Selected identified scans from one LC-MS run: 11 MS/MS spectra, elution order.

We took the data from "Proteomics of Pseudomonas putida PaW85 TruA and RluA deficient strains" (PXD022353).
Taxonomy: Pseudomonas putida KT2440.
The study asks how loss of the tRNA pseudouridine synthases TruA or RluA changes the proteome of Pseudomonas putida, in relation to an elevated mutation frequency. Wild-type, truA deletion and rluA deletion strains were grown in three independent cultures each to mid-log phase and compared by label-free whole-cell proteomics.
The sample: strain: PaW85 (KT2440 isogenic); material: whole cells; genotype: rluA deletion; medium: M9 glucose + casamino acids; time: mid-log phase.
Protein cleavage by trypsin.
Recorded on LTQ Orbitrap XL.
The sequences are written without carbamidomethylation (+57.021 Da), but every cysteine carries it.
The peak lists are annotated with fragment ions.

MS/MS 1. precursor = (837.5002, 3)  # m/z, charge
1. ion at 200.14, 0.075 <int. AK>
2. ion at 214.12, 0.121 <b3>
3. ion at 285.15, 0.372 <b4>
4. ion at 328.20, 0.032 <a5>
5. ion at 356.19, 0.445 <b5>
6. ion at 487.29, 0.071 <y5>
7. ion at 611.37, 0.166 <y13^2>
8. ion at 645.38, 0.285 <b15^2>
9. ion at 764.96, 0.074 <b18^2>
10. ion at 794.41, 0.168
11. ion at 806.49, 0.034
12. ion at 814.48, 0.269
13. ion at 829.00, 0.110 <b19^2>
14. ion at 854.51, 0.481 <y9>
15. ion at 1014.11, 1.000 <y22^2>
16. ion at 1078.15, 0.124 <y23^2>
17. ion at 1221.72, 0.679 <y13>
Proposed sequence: AAAAAKPAAKPAAKAPAAKPAAKPAATK
Confidence in the match: fairly high, 90%
Mods: none
Organism: Pseudomonas putida
Precursor neutral mass: 2509.479 Da
Order not shown by the fragments: P7-A15, P16-A18, P20-K23, P24-K28

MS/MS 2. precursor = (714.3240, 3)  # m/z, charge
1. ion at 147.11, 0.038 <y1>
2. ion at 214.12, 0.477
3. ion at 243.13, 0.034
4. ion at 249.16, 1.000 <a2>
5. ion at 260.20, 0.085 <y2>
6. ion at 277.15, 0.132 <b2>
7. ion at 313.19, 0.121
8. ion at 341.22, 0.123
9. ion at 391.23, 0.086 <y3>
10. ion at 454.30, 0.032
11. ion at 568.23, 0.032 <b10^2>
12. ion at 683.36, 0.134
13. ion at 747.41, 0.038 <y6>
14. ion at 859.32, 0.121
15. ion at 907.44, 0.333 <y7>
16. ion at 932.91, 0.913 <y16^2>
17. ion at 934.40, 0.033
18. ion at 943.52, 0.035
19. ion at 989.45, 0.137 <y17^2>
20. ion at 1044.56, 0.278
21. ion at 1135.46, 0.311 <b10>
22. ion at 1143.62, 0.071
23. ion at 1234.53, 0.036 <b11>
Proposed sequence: YLGNDRDADDVCQEVMLK
Confidence in the match: fairly high, 90%
Mods: only the fixed ones
Organism: Pseudomonas putida
Precursor neutral mass: 2139.950 Da
Order not shown by the fragments: G3-D10, Q13-V15

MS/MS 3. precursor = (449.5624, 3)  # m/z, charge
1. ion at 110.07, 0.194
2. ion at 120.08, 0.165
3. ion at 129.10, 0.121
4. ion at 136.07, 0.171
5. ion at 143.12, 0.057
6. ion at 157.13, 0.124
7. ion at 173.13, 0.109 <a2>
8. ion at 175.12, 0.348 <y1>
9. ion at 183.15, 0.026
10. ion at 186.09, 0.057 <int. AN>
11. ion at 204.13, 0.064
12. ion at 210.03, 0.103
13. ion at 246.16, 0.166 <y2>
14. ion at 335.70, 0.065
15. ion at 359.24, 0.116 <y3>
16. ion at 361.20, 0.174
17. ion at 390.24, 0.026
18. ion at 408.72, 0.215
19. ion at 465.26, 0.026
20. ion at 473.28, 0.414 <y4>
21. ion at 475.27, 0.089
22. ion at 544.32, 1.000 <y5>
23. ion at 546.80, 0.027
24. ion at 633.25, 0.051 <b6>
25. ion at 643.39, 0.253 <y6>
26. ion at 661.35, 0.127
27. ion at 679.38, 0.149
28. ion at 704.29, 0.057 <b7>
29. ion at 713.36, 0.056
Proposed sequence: LSGMDEAVANIAR
Confidence in the match: high, 99%
Mods: none
Organism: Pseudomonas putida
Precursor neutral mass: 1345.665 Da
Order not shown by the fragments: L1-E6

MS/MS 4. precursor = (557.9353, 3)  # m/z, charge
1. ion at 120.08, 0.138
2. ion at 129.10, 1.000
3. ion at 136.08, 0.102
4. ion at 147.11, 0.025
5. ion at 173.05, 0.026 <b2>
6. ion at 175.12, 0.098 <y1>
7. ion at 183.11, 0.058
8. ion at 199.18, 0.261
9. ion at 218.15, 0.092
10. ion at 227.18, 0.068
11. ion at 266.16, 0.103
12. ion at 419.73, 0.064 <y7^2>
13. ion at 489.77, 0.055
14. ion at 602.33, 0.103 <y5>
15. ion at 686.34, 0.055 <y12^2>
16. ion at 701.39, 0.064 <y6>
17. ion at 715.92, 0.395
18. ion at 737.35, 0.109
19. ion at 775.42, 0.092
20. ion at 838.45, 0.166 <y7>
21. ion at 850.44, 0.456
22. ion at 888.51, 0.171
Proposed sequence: DGQSAMMIHVLQGER
Confidence in the match: fairly high, 90%
Mods: none
Organism: Pseudomonas putida
Precursor neutral mass: 1670.784 Da
Order not shown by the fragments: D1-G2, S4-I8, L11-E14

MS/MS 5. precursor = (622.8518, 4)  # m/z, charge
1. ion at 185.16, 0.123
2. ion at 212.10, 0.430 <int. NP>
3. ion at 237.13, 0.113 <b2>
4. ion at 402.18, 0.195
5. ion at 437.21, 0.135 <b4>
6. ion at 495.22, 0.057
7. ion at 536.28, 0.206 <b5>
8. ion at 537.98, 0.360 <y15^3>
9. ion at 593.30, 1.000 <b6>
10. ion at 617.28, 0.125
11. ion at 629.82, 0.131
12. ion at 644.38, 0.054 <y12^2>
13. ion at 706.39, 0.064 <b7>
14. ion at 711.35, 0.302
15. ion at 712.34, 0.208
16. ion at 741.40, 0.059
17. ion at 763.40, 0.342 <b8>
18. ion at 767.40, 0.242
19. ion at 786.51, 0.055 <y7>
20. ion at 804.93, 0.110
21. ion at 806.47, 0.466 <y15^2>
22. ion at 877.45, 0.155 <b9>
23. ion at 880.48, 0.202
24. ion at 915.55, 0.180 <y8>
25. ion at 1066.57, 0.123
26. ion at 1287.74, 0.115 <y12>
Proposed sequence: HVEAVGLGNPNITATVEGDKIILK
Confidence in the match: fairly high, 90%
Mods: none
Organism: Pseudomonas putida
Precursor neutral mass: 2487.378 Da
Order not shown by the fragments: H1-V2, E3-A4, P10-I12, T13-V16, G18-K24

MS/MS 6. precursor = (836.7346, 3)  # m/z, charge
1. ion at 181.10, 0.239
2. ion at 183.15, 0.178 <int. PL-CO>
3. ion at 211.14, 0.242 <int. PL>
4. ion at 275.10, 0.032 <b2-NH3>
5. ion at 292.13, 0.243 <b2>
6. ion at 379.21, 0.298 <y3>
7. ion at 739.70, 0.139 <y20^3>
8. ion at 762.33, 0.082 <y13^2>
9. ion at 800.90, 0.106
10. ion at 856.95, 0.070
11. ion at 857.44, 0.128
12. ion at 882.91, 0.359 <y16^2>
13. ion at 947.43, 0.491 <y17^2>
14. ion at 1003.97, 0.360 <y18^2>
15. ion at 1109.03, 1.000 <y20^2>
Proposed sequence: YQPLIEGALGNCQVRDEADGFR
Confidence in the match: fairly high, 90%
Mods: only the fixed ones
Organism: Pseudomonas putida
Precursor neutral mass: 2507.182 Da
Order not shown by the fragments: Y1-Q2, P3-L4, G7-L9, G10-D19, G20-R22

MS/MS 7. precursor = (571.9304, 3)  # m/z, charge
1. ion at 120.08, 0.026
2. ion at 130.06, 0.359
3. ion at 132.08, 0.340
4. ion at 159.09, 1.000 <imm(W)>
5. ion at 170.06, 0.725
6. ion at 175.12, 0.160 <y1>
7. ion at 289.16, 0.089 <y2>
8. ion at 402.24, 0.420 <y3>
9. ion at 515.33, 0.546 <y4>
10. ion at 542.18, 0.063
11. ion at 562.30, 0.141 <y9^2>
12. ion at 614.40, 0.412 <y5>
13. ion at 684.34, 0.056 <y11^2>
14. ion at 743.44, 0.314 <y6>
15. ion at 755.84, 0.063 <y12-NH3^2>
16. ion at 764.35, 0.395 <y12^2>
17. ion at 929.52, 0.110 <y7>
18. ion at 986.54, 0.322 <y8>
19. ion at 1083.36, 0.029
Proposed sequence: WCDEHGWEVILNR
Confidence in the match: high, 99%
Mods: only the fixed ones
Organism: Pseudomonas putida
Precursor neutral mass: 1712.769 Da
Order not shown by the fragments: D3-E4

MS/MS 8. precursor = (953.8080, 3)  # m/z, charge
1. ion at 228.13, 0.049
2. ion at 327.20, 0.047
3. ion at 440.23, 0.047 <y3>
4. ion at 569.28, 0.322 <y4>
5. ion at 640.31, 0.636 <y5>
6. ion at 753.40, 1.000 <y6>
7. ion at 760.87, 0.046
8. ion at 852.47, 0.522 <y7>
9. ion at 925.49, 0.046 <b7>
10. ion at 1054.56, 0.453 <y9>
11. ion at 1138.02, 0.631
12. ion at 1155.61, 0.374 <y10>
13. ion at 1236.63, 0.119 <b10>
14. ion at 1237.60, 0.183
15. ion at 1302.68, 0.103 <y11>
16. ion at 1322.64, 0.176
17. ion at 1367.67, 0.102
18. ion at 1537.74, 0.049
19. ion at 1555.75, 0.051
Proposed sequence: ITYYLDRPDVM(ox)SSFTTTVIAEQHR
Confidence in the match: fairly high, 90%
Mods: oxidation on M11
Organism: Pseudomonas putida
Precursor neutral mass: 2858.402 Da
Order not shown by the fragments: I1-R7, P8-V10, M11-S13, Q22-R24

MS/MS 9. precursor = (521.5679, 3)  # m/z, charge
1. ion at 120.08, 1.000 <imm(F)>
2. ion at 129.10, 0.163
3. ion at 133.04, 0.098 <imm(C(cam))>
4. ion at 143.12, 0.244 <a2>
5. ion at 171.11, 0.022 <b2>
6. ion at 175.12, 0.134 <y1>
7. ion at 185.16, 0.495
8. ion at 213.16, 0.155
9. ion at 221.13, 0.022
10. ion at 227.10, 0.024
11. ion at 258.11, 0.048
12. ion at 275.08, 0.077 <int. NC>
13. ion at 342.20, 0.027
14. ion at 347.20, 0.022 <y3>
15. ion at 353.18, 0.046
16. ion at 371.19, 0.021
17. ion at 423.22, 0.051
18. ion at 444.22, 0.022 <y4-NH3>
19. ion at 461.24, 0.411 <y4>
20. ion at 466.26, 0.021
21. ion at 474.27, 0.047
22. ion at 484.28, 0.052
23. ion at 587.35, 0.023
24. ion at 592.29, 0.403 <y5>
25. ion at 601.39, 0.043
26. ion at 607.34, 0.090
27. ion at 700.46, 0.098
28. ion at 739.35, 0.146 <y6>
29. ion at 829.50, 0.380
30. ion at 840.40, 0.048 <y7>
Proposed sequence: GLNCMFTFMNTAR
Confidence in the match: high, 99%
Mods: only the fixed ones
Organism: Pseudomonas putida
Precursor neutral mass: 1561.682 Da
Order not shown by the fragments: G1-L2, N3-F6, T11-A12

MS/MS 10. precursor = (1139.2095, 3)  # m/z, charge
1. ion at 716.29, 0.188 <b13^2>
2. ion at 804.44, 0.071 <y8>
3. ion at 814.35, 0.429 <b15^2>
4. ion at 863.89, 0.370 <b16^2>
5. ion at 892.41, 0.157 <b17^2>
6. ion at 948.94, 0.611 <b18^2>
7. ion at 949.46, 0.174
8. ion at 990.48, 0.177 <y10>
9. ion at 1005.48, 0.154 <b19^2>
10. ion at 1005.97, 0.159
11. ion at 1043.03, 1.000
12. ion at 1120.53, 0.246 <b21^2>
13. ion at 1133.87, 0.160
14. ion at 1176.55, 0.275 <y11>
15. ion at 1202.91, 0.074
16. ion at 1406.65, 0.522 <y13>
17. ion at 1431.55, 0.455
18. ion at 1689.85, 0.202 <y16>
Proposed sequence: DANSTEFDRNSGHPVVGLITEWADATGAVETR
Confidence in the match: fairly high, 90%
Mods: none
Organism: Pseudomonas putida
Precursor neutral mass: 3414.607 Da
Order not shown by the fragments: D1-H13, P14-V15, T20-E21, A23-D24, A25-R32

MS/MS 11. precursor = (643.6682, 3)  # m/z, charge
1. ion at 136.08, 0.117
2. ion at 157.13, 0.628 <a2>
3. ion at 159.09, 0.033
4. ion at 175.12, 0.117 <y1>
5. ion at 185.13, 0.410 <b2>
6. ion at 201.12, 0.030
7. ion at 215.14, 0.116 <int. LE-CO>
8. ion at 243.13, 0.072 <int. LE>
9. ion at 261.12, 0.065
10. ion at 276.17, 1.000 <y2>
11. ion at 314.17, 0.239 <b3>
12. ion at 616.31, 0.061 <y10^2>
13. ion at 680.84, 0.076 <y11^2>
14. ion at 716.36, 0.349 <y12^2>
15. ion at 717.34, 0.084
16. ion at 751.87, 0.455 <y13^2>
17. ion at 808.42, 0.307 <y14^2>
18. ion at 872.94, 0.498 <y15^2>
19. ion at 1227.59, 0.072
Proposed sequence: ALELAAEVEEVLRDDTR
Confidence in the match: high, 99%
Mods: none
Organism: Pseudomonas putida
Precursor neutral mass: 1927.983 Da
Order not shown by the fragments: A1-L2, V8-D15